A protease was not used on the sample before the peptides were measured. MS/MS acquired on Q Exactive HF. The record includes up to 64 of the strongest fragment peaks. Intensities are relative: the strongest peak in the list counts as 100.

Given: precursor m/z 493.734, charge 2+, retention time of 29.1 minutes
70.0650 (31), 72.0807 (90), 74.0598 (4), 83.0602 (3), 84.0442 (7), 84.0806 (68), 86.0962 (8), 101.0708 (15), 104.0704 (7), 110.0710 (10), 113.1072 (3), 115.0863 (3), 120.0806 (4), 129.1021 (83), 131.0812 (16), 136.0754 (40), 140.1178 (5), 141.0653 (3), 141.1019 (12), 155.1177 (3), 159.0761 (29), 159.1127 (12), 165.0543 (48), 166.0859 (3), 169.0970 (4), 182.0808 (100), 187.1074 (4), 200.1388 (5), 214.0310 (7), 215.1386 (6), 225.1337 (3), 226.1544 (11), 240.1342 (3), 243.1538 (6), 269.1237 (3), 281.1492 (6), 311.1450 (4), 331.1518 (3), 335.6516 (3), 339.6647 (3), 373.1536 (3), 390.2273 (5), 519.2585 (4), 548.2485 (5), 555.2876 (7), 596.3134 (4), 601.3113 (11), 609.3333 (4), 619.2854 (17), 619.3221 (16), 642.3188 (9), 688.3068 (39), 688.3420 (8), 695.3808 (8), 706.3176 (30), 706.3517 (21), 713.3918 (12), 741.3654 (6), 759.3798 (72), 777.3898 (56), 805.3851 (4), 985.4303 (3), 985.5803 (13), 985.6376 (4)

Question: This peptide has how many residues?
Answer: 9 residues.

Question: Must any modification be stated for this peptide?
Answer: Yes, it carries oxidation on M6.

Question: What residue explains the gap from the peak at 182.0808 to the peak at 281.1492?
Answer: It works out to 99.0684, which fits valine (V) (residue mass 99.0684).

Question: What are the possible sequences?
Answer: ASQKGM(+15.99)SVY (confident)

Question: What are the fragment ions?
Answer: imm. V at 72.0807 | imm. Q-NH3 at 84.0442 | imm. K-NH3 at 84.0806 | imm. Q at 101.0708 | a(2) at 131.0812 | imm. Y at 136.0754 | b(2)-H2O at 141.0653 | b(2) at 159.0761 | y(1) at 182.0808 | b(3)-H2O at 269.1237 | y(2) at 281.1492 | b(6)-CH4SO at 555.2876 | b(6) at 619.2854 | b(7)-CH4SO at 642.3188 | b(7)-H2O at 688.3068 | b(7) at 706.3176 | a(8) at 777.3898 | b(8) at 805.3851

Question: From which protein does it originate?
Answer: Calponin-3 (CNN3, Q15417, Homo sapiens), residues 253 to 261.

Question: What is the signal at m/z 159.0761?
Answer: The ion at m/z 159.0761 is b(2), corresponding to the first 2 residues (AS), charge 1+.

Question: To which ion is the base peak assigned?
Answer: The ion at m/z 182.0808 is y(1), corresponding to the last residue (Y), charge 1+.